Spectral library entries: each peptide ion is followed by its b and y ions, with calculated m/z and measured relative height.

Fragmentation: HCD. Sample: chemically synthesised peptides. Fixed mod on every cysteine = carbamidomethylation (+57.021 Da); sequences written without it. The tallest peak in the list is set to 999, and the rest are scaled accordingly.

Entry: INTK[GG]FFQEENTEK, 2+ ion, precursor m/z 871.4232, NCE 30
147.113/110 "y1"
228.134/230 "b2"
276.155/60 "y2"
329.182/100 "b3"
377.203/120 "y3"
491.246/270 "y4"
571.320/100 "b4"
620.289/240 "y5"
707.336/150 "y10++"
718.388/60 "b5"
749.331/390 "y6"
757.860/340 "y11++"
814.881/160 "y12++"
865.457/50 "b6"
877.390/330 "y7"
1024.458/829 "y8"
1171.527/999 "y9"
1413.664/140 "y10"
1514.712/120 "y11"

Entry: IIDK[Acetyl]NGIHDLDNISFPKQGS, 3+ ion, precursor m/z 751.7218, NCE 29
106.050/30 "y1"
227.175/250 "b2"
291.130/100 "y3"
419.225/100 "y4"
516.278/999 "y5"
524.775/80 "b9++"
638.830/100 "b11++"
663.346/160 "y6"
695.852/200 "b12++"
729.355/40 "y13++"
750.378/400 "y7"
752.394/260 "b13++"
863.462/90 "y8"
871.429/50 "y16++"
977.505/40 "y9"
1013.995/450 "y18++"
1048.542/40 "b9"
1070.537/120 "y19++"
1276.653/50 "b11"
1390.696/100 "b12"

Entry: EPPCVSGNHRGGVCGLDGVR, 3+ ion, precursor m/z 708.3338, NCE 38
175.119/400 "y1"
227.103/110 "b2"
331.209/999 "y3"
446.236/50 "y4"
573.296/40 "y11++"
616.341/40 "y6"
641.825/140 "y12++"
698.847/40 "y13++"
727.357/200 "y14++"
770.874/829 "y15++"
776.372/60 "y7"
820.408/390 "y16++"
900.423/400 "y17++"
948.949/869 "y18++"
989.483/210 "y10"

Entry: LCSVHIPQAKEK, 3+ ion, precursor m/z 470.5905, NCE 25
147.113/30 "y1"
274.122/160 "b2"
276.155/20 "y2"
299.144/140 "b5++"
350.703/370 "y6++"
355.686/130 "b6++"
361.154/10 "b3"
407.245/50 "y7++"
475.287/40 "y4"
475.775/120 "y8++"
525.309/40 "y9++"
568.825/939 "y10++"
597.281/340 "b5"
603.346/30 "y5"
632.329/30 "b11++"
648.840/999 "y11++"
700.399/559 "y6"
710.365/110 "b6"
813.483/50 "y7"
950.542/20 "y8"

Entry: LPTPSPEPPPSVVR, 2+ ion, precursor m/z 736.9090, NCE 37
175.119/60 "y1"
211.144/200 "b2"
274.187/10 "y2"
312.192/100 "b3"
376.227/619 "y7++"
489.274/110 "y9++"
496.277/20 "b5"
532.790/30 "y10++"
557.341/80 "y5"
581.317/30 "y11++"
631.841/20 "y12++"
654.393/150 "y6"
722.372/20 "b7"
751.446/999 "y7"
880.489/50 "y8"
977.541/320 "y9"
1064.573/110 "y10"
1161.626/330 "y11"
1262.674/100 "y12"
1359.727/10 "y13"